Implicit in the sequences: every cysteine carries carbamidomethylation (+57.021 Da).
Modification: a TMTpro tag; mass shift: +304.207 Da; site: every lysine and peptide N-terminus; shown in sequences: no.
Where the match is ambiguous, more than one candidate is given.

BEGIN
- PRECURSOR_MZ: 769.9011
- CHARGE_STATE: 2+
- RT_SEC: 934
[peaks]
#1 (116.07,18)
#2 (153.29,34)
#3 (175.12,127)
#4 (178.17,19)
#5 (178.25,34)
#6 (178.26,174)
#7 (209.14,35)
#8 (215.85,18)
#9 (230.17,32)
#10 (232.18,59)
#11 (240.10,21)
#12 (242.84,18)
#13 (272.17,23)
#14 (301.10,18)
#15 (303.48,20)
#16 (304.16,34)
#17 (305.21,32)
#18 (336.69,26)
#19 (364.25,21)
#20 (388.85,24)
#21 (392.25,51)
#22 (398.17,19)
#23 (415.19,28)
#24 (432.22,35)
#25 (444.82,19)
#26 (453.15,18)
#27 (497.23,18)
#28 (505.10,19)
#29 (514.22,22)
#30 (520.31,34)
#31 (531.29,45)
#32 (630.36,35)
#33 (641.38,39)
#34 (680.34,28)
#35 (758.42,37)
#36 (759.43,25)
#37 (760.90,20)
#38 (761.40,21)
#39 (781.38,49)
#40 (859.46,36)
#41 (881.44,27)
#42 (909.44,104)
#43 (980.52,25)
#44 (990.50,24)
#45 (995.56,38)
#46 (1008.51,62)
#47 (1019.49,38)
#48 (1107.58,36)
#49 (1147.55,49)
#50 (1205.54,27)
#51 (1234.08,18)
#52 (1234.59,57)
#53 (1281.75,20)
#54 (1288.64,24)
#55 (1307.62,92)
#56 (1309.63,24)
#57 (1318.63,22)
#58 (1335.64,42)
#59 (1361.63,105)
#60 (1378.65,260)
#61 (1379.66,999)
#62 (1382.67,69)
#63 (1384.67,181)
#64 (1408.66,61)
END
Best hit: SQCTQVVQER
Assignment confidence: 99%
Formula: C56[13C]7H108N18[15N]2O22S; Species: Mus musculus; Order not shown by the fragments: none
Fragment ions: 175.12 -> y1, 304.16 -> y2, 305.21 -> tag ion, 364.25 -> a1, 392.25 -> b1, 415.19 -> y3-NH3, 432.22 -> y3, 520.31 -> b2, 531.29 -> y4, 630.36 -> y5, 680.34 -> b3, 758.42 -> y6, 760.90 -> p-H2O²⁺, 761.40 -> p-H2O²⁺ isotope, 781.38 -> b4, 859.46 -> y7, 881.44 -> a5, 909.44 -> b5, 980.52 -> a6, 990.50 -> b6-H2O, 1008.51 -> b6, 1019.49 -> y8, 1107.58 -> b7, 1147.55 -> y9

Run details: The analysed material came from Mus musculus. Conditions of this sample: material: heart. The digesting enzyme was trypsin. Data were collected with HCD fragmentation on Orbitrap Fusion Lumos.